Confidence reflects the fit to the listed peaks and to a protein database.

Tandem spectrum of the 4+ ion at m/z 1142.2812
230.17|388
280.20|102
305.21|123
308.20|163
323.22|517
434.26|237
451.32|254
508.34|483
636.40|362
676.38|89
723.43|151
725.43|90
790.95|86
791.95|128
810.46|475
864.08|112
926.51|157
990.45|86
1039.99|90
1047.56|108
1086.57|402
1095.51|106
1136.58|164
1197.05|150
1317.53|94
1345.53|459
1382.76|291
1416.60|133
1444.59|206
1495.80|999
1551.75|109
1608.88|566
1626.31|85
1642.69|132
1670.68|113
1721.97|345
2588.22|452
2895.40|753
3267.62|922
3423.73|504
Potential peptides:
#1 [Acetyl]-MDTSENRPENEVPEPPLPVADQVSNDERPEGGAEEEEK[TMTpro] | weak, 60%
Measured neutral mass: 4565.096 Da
Peaks accounted for: b11 at 1345.53 | y1 at 451.32 | b12 at 1444.59 | y19^2+ at 1197.05 | a12 at 1416.60 | a14 at 1642.69 | cleaved tag at 305.21 | b14 at 1670.68 | y17-17^2+ at 1095.51 | a11 at 1317.53 | y16^2+ at 1039.99 | y15^2+ at 990.45

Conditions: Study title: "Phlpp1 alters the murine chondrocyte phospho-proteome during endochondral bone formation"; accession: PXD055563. Species of origin: Mus musculus. The sample: material: chondrocytes; extract: total protein (unenriched); fraction: 11. Protease for the digest: trypsin. Measurements were performed with Orbitrap Fusion Lumos as the instrument.